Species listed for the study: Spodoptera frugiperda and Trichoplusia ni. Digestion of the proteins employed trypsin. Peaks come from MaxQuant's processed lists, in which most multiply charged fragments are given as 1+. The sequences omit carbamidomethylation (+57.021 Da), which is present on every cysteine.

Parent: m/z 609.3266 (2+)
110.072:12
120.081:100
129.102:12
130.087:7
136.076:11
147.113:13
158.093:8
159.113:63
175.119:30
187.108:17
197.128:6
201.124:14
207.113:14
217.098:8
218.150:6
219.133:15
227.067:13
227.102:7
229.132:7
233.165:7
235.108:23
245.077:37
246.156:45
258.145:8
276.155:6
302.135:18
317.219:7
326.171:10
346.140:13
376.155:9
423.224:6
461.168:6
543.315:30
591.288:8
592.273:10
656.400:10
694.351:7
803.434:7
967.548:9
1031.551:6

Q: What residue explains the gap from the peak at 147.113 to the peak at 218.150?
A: The spacing comes out at 71.037. That corresponds to alanine (A), residue mass 71.037.

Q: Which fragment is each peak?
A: 147.113: y1, 218.150: y2, 317.219: y3, 543.315: y5, 656.400: y6, 803.434: y7, 1031.551: y9, 187.108: b2, 302.135: b3, 129.102: y1-H2O, 130.087: y1-NH3, 201.124: y2-NH3, 967.548: y9-CH4SO, 159.113: a2, 326.171: PEV internal, 376.155: DLM(+15.99) internal

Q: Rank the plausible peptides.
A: SVDLM(+15.99)LPEVAK
Reliability: confident, 99%

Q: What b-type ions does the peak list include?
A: b2 and b3.